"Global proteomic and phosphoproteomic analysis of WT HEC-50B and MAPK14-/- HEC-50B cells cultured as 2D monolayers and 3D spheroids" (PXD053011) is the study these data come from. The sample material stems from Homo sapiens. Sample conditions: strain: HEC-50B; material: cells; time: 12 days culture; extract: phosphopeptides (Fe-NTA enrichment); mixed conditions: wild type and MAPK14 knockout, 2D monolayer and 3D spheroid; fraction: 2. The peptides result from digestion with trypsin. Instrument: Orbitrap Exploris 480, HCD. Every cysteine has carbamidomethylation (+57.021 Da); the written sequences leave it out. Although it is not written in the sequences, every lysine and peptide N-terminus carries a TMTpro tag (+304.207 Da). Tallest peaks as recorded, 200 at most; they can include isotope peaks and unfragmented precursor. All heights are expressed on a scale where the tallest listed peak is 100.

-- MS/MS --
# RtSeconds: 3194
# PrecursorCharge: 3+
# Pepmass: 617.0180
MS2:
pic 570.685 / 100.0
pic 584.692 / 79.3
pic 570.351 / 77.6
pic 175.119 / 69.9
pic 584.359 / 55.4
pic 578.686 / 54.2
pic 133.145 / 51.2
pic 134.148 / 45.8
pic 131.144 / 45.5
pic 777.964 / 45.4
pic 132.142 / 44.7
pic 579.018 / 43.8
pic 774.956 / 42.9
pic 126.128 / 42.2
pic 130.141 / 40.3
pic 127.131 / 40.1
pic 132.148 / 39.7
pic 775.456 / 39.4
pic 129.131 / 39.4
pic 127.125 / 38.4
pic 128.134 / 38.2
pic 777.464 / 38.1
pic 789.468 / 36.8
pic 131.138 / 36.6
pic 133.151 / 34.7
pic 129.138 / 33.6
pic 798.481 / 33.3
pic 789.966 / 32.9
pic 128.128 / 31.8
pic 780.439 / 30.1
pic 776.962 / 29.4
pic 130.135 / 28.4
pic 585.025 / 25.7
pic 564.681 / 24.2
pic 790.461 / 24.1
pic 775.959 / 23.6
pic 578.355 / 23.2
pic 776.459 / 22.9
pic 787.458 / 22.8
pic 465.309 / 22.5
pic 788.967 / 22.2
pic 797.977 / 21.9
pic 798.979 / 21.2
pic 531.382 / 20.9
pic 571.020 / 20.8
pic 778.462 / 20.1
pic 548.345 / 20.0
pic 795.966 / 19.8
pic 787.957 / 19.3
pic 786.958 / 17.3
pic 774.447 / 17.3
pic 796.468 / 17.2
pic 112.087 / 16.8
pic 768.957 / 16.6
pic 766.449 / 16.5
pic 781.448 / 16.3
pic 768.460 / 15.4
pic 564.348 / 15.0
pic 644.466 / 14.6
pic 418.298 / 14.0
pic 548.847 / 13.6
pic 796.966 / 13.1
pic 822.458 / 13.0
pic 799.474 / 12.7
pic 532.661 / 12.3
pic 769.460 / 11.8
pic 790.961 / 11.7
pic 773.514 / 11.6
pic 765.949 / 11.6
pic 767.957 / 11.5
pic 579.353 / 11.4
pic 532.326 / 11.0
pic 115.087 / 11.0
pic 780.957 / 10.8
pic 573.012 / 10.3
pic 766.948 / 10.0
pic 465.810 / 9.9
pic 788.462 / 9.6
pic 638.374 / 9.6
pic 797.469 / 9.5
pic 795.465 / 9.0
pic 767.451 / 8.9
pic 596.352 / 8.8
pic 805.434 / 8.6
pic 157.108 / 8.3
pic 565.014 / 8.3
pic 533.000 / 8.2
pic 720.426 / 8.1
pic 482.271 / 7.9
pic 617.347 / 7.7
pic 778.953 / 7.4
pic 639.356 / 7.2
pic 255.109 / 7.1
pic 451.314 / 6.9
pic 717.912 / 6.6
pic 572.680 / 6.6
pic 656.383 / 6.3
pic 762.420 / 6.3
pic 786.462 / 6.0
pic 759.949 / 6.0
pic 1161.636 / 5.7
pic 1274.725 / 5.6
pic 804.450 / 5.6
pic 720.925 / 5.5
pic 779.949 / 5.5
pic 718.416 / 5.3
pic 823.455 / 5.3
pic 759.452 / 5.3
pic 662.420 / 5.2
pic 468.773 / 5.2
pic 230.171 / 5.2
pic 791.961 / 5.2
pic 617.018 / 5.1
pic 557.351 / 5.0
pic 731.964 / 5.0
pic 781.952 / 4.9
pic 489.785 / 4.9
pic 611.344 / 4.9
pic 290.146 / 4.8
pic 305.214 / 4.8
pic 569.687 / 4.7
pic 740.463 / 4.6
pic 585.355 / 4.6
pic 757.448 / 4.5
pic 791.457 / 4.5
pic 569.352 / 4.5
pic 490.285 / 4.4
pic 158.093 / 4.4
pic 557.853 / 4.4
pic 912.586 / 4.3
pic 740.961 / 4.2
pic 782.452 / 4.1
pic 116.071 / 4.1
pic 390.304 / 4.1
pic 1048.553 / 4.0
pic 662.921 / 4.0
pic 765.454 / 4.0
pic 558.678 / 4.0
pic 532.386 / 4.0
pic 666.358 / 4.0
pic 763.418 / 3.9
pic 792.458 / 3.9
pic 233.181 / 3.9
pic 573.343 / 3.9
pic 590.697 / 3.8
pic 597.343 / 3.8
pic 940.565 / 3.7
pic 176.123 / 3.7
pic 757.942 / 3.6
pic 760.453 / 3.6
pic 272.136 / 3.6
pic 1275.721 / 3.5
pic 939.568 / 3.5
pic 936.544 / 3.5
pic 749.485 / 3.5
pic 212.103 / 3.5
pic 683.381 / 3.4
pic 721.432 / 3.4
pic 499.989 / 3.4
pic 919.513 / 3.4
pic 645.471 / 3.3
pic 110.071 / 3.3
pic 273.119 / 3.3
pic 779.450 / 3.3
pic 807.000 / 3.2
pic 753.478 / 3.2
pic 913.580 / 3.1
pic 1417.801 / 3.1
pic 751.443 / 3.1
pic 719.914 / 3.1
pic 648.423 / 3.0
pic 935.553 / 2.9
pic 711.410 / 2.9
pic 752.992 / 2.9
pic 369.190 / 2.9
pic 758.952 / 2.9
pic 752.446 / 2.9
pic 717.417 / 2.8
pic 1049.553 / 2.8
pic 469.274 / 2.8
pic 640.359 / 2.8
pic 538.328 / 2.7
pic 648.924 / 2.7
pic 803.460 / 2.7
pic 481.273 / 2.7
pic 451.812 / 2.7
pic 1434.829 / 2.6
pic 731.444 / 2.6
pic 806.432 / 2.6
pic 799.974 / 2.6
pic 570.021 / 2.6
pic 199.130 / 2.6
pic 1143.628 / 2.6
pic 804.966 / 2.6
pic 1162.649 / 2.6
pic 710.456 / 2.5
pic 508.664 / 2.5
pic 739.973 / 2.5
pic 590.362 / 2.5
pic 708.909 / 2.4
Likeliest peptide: LLLERPS(ph)PIRDR
Reliability: 99%
Formula: C72[13C]7H139N22[15N]2O24P
Precursor mass error: +0.8 ppm
Matched intensity: 41%
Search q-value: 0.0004
Source protein: RNA-binding protein 15 (RBM15, Q96T37)
Location: 694-705
Species: Homo sapiens
What each peak is:
ion	m/z
imm R-NH3	112.087
reporter	126.128
reporter	127.125
reporter	127.131
reporter	128.128
reporter	128.134
reporter	129.131
reporter	129.138
reporter	130.135
reporter	130.141
reporter	131.138
reporter	131.144
reporter	132.142
reporter	132.148
reporter	133.145
reporter	133.151
reporter	134.148
y1-H2O	157.108
y1-NH3	158.093
y1	175.119
y1 M+1	176.123
y2-H2O	272.136
y2-NH3	273.119
y2	290.146
whole tag	305.214
a1	390.304
b1	418.298
b5(2+)	465.309
b5(2+) M+1	465.810
int PIRD	482.271
y8-H3PO4(2+)	489.785
y8-H3PO4(2+) M+1	490.285
b2	531.382
b2 M+1	532.386
b7-H3PO4(2+)	548.345
b7-H3PO4(2+) M+1	548.847
precursor-H3PO4(3+)	584.359
precursor-H3PO4(3+) M+1	584.692
precursor-H3PO4(3+) M+2	585.025
precursor-H3PO4(3+) M+3	585.355
precursor-NH3(3+)	611.344
precursor(3+)	617.018
precursor(3+) M+1	617.347
y5-H2O	638.374
y5-NH3	639.356
y5-NH3 M+1	640.359
b3	644.466
b3 M+1	645.471
y5	656.383
b4	773.514
y7-H3PO4	822.458
y7-H3PO4 M+1	823.455
b5-NH3	912.586